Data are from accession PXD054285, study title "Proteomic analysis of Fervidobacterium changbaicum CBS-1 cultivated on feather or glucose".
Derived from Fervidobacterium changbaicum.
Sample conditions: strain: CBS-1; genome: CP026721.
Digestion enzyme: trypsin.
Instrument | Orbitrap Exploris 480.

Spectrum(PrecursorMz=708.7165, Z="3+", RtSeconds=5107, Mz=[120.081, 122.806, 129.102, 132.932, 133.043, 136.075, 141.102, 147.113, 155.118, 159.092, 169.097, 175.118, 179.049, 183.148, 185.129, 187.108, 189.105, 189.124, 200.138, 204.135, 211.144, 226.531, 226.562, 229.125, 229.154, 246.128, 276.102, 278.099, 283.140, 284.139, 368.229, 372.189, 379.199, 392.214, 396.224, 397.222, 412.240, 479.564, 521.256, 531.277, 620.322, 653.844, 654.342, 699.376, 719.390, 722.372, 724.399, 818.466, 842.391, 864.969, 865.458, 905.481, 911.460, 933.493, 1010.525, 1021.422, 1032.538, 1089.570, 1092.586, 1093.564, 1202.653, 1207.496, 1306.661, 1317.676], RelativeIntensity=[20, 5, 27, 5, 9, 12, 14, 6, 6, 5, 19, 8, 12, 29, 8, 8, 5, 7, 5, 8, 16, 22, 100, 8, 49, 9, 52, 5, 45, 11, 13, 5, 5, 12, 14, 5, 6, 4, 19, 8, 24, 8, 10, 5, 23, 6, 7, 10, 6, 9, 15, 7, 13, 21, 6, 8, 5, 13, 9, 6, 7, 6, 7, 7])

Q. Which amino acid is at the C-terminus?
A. The residue is lysine (K).

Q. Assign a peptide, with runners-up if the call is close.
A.
1. PANLPWKDLGVDVVVESTGK [99%]

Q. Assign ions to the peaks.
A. [(147.11, "y1+"), (204.14, "y2+"), (392.21, "y4+"), (521.26, "y5+"), (620.32, "y6+"), (719.39, "y7+"), (818.47, "y8+"), (933.49, "y9+"), (1032.54, "y10+"), (1089.57, "y11+"), (1202.65, "y12+"), (1317.68, "y13+"), (864.97, "y16++"), (169.10, "b2+"), (283.14, "b3+"), (396.22, "b4+"), (1092.59, "b10+"), (1306.66, "b12+"), (653.84, "b12++"), (129.10, "y1-H2O+"), (187.11, "y2-NH3+"), (379.20, "b4-NH3+"), (141.10, "a2+"), (368.23, "a4+"), (397.22, "LPW internal"), (159.09, "imm(W)"), (654.34, "b12++ iso1")]

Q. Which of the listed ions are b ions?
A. b2, b3, b4, b10 and b12.

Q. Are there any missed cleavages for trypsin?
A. The number of missed sites is 1: after K7.

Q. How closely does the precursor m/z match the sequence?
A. Taking 708.7160 as the calculated m/z, the error equals +0.7 ppm.